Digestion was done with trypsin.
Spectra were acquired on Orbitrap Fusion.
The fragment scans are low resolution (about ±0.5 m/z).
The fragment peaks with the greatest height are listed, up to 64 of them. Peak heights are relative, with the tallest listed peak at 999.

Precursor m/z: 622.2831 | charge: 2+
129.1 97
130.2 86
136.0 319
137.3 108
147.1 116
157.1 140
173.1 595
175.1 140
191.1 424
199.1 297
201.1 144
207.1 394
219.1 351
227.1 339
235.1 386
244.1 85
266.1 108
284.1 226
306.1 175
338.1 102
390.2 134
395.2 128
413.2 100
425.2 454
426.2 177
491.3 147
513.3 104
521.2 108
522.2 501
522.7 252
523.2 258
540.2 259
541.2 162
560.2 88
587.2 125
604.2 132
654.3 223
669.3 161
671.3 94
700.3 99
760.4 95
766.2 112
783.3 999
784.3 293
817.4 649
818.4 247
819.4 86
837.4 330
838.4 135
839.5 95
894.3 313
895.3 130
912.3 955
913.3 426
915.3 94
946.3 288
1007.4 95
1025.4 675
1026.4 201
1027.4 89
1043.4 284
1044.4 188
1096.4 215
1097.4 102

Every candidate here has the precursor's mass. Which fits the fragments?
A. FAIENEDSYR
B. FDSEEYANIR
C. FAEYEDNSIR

Option A: FAIENEDSYR. Match counts for b and y ions: 12 for A, 4 for B and 6 for C.

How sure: very strong
Peak annotations:
y6	783.3
y7	912.3
y8	1025.4
y4-H2O	522.2
y3	425.2
y7 isotope	913.3
a2	191.1
b2	219.1
immonium Y	136.0
y6 isotope	784.3
y4	540.2
y9	1096.4
y8 isotope	1026.4
y3 isotope	426.2
y5	669.3
b2-H2O	201.1
y1	175.1
y1-H2O	157.1
y8 2+	513.3
y2	338.1
y9 isotope	1097.4
y8-H2O	1007.4